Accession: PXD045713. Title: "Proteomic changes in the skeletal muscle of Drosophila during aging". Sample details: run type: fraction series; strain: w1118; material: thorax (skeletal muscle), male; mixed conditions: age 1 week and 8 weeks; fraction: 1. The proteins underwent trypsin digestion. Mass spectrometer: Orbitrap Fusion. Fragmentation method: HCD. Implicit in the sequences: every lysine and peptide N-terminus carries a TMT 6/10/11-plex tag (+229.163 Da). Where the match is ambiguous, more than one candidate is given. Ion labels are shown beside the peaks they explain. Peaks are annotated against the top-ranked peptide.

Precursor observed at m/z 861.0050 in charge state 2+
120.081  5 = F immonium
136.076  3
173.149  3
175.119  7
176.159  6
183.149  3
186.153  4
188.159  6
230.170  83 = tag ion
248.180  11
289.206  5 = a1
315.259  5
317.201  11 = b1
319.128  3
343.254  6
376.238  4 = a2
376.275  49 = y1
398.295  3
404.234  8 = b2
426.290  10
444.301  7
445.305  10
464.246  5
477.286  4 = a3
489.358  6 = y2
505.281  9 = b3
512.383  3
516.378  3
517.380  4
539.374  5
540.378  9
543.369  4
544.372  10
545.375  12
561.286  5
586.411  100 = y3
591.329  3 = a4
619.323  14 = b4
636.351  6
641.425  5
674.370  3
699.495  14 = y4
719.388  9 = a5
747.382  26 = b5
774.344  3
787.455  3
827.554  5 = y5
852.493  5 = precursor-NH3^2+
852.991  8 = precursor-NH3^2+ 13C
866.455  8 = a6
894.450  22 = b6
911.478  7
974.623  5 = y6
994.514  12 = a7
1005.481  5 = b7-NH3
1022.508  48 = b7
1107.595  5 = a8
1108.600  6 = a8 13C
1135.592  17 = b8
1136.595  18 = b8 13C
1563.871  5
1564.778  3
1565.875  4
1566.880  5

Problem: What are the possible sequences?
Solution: SSTNQFQIPLK - 0.99

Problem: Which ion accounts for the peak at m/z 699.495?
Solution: Assignment for m/z 699.495: y4, i.e. the last 4 residues (IPLK), charge 1+.